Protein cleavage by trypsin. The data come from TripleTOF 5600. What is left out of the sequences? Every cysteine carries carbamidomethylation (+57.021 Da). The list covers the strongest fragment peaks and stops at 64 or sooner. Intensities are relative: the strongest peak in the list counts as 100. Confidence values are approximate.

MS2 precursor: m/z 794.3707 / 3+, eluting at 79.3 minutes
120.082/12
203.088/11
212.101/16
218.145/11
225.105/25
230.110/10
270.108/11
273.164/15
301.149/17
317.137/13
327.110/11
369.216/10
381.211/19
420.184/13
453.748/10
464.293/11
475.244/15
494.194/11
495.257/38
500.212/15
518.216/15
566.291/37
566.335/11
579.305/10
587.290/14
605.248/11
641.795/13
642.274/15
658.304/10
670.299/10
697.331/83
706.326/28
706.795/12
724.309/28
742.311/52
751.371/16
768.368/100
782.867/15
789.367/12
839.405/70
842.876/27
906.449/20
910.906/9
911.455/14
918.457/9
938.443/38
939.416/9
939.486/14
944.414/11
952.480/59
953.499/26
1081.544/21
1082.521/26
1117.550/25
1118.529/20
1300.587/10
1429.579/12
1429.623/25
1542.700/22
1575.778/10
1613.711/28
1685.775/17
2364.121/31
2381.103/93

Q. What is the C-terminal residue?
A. The residue is lysine (K).

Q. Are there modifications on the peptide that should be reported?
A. No modifications to list.

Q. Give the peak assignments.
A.
120.08 → imm(F)
270.11 → int PGD
381.21 → y3
420.18 → b8^2+
494.19 → b5
495.26 → y4
566.29 → y5
697.33 → y6
724.31 → b7-18
742.31 → b7
768.37 → y7
839.41 → y8
842.88 → b16^2+
938.44 → b9
952.48 → y9
1081.54 → y10
1300.59 → b12
1429.62 → b13
1542.70 → b14
1613.71 → b15

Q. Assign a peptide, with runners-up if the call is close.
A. SHPGDFTPVCTTELAAMANYAK, 0.99

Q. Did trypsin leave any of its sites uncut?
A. Missed cleavages: none.